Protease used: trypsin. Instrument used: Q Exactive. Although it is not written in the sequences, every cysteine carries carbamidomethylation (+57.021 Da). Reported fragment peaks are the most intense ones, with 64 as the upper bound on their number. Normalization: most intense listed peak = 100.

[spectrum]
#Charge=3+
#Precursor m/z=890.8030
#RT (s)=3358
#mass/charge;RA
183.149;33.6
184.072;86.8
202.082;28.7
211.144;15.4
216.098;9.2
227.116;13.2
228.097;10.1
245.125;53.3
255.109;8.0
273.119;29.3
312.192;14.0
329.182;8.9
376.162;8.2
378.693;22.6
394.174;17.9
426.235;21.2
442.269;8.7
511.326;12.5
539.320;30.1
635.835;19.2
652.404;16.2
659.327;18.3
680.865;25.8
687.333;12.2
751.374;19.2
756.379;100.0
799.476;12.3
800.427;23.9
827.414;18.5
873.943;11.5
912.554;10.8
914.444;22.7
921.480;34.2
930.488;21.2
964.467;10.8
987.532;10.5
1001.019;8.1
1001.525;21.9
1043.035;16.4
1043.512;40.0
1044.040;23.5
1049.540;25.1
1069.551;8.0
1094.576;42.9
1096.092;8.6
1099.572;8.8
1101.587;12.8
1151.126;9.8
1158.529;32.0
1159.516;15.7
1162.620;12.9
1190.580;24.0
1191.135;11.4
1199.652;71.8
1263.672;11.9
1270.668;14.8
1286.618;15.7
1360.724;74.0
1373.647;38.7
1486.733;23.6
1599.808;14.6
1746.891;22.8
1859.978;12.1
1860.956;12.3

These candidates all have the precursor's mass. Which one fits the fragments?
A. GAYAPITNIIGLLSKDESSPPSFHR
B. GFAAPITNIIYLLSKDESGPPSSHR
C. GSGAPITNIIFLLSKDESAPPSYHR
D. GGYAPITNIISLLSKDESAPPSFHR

Answer: C
b and y ions matched: 9 for A, 1 for B, 22 for C and 2 for D.

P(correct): 99%
Ion assignments: 183.15 = internal PI-CO, 184.07 = b3-H2O, 202.08 = b3, 211.14 = internal PI, 216.10 = internal TN, 245.13 = a4, 255.11 = b4-H2O, 273.12 = b4, 312.19 = internal PIT, 329.18 = internal ITN, 378.69 = y6++, 426.24 = internal PITN, 442.27 = internal ITNI, 539.32 = internal PITNI, 652.40 = internal PITNII, 659.33 = y5, 687.33 = y12++, 756.38 = y6, 827.41 = y7, 873.94 = y15++, 914.44 = y8, 921.48 = y16-H2O++, 930.49 = y16++, 1044.04 = y18++, 1094.58 = y19++, 1151.13 = y20++, 1158.53 = y10, 1191.14 = y21-NH3++, 1199.65 = y21++, 1263.67 = y23++, 1286.62 = y11, 1373.65 = y12, 1486.73 = y13, 1599.81 = y14, 1746.89 = y15, 1859.98 = y16